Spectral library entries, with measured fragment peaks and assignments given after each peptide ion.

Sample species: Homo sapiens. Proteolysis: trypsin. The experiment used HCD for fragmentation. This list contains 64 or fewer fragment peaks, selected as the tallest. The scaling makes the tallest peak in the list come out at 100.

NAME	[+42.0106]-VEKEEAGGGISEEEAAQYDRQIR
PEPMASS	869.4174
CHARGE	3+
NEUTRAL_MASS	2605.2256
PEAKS
[101.071,3%] immonium Q
[102.055,21%] immonium E
[114.091,13%] a1
[129.102,100%]
[136.076,12%] immonium Y
[137.116,6%]
[142.086,15%] b1
[155.127,3%]
[175.119,17%] y1
[195.112,5%]
[200.139,3%]
[213.123,4%]
[222.123,4%]
[240.134,65%] internal EK-H2O
[258.145,20%] internal EK
[259.091,3%] internal EE
[271.128,7%] b2
[286.685,24%] y4^2
[330.130,3%] internal EEA
[351.167,4%]
[369.177,12%] internal EKE-H2O
[387.186,8%] internal EKE
[399.224,8%] b3
[458.224,5%] internal KEEA
[500.274,3%] a4
[510.255,15%] b4-H2O
[516.233,3%] internal EKEE
[528.266,29%] b4
[544.288,4%]
[560.796,8%] y9^2
[569.255,3%]
[572.363,9%] y4
[587.269,4%]
[625.317,6%] y10^2
[657.308,17%] b5
[689.840,6%] y11^2
[700.352,3%] a6
[728.347,10%] b6
[754.357,3%] y12^2
[773.710,4%]
[774.371,6%]
[779.375,33%] y21^3
[797.878,11%] y13^2
[816.387,9%]
[822.390,26%] y22^3
[833.421,4%] y6-NH3
[854.418,5%] y14^2
[863.412,20%] precursor-H2O^3
[882.928,8%] y15^2
[911.440,21%] y16^2
[931.455,3%]
[939.949,73%] y17^2
[941.971,3%]
[961.489,3%] y7-NH3
[975.468,58%] y18^2
[1030.992,7%] y19-H2O^2
[1039.990,74%] y19^2
[1086.526,3%]
[1095.508,9%] y20-H2O^2
[1096.995,5%]
[1104.512,75%] y20^2
[1168.562,12%] y21^2
[1233.079,4%] y22^2
[1234.063,4%]
//
Estimated probability: 99%

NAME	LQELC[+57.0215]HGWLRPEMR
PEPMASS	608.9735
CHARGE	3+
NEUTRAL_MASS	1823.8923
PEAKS
[104.053,5%] immonium M
[110.072,5%] immonium H
[115.087,2%]
[131.118,35%]
[133.043,2%] immonium C(cam)
[175.119,10%] y1
[178.053,2%]
[197.129,3%]
[208.097,5%]
[214.155,3%] a2
[215.139,2%]
[225.124,16%] b2-NH3
[242.150,32%] b2
[258.109,4%] internal QE
[306.159,26%] y2
[354.167,2%] b3-NH3
[371.193,16%] b3
[436.235,2%]
[494.264,2%] y7^2
[522.588,2%]
[522.774,8%] y8^2
[532.256,7%] y4
[559.602,2%]
[565.275,6%]
[565.604,9%]
[582.793,1%] y9-NH3^2
[591.305,10%] y9^2
[597.293,4%]
[597.628,7%]
[631.331,2%]
[671.320,22%] y10^2
[719.851,1%]
[721.946,2%]
[727.862,32%] y11^2
[760.378,2%] b12^2
[783.379,10%] y12-H2O^2
[792.384,100%] y12^2
[838.894,2%]
[839.391,2%]
[847.900,13%] y13-NH3^2
[856.413,19%] y13^2
[1027.515,2%] y8-NH3
[1036.482,2%]
[1278.609,6%]
//
Estimated probability: 99%

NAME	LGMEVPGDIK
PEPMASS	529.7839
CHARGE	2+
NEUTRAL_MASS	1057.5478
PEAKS
[113.072,8%]
[129.104,16%] y1-H2O
[130.087,5%] y1-NH3
[136.077,5%]
[143.119,11%] a2
[147.114,15%] y1
[161.076,12%] internal GM-CO
[171.114,28%] b2
[175.120,10%]
[183.114,4%]
[188.075,3%]
[189.071,16%] internal GM
[201.125,6%] internal EV-CO
[215.140,3%]
[225.162,3%]
[228.136,3%]
[229.120,5%] internal EV
[233.098,15%] internal ME-CO
[242.189,5%] y2-H2O
[243.136,5%]
[257.135,10%]
[260.199,54%] y2
[261.093,49%] internal ME
[265.154,3%] y5^2
[270.111,51%] internal PGD
[271.179,5%]
[274.190,3%]
[288.206,29%]
[300.158,3%]
[302.156,14%] b3
[318.115,34%] internal GME
[355.201,36%]
[360.162,15%] internal MEV
[368.167,5%]
[369.180,6%] internal VPGD
[375.228,6%] y3
[381.216,4%]
[383.196,38%] internal EVPG
[389.188,4%]
[399.226,4%]
[401.206,7%]
[403.205,8%] a4
[413.189,6%] b4-H2O
[417.185,17%] internal GMEV
[431.200,22%] b4
[432.249,10%] y4
[444.731,5%] y8^2
[454.271,6%]
[482.265,7%]
[485.248,8%]
[502.273,12%]
[511.292,13%] y5-H2O
[610.361,6%] y6-H2O
[628.372,84%] y6
[686.289,4%]
[739.404,14%] y7-H2O
[757.416,70%] y7
[785.424,4%]
[799.368,5%] b8
[884.493,4%]
[888.457,30%] y8
[927.470,3%] y9-H2O
[945.479,100%] y9
[988.566,4%]
//
Estimated probability: 99%